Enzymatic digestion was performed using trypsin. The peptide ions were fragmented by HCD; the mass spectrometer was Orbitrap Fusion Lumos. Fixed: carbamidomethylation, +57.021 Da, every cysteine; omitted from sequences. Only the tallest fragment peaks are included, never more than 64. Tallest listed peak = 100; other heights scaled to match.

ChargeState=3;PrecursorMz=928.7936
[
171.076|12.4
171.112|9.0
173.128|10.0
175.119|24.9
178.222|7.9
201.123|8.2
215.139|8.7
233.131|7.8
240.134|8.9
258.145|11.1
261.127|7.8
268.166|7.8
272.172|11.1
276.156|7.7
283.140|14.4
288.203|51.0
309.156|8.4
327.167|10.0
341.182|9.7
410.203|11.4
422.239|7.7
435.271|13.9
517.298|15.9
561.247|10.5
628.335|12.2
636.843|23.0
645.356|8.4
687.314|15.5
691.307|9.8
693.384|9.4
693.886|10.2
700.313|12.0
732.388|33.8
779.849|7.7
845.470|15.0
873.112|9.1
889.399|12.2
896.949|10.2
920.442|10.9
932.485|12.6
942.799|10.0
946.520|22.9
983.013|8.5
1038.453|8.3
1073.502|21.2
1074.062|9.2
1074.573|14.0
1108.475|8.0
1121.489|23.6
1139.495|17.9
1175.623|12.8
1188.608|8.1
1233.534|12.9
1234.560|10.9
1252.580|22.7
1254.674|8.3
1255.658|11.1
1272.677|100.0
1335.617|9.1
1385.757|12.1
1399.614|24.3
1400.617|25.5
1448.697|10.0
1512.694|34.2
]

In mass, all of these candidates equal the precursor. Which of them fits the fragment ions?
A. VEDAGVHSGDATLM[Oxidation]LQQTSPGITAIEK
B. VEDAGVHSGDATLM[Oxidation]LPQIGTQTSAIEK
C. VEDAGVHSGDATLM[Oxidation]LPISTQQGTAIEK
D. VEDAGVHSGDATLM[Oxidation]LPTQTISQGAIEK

(D)

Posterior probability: 0.99
Ion assignments: y12 (1272.677), b15 (1512.694), y7 (732.388), b14 13C (1400.617), b14 (1399.614), b12-H2O (1121.489), y12++ (636.843), y9 (946.520), b13 (1252.580), b12 (1139.495), y5 (517.298), y8 (845.470), y10 (1074.573), y11 (1175.623), y6-NH3 (628.335), y13 (1385.757), b14++ (700.313), y2-H2O (258.145), y12-NH3 (1255.658), b13-H2O (1234.560), b12-H2O++ (561.247), y13++ 13C (693.886), b15-CH4SO (1448.697), int. PTQ (327.167), b14-H2O++ (691.307), y13++ (693.384), b14-CH4SO (1335.617), int. TL (215.139), int. PTQ-H2O (309.156), y6 (645.356), y12-H2O (1254.674), b11 (1038.453), a2 (201.123), int. LM[Oxidation]-CO (233.131), int. LM[Oxidation] (261.127), y2 (276.156)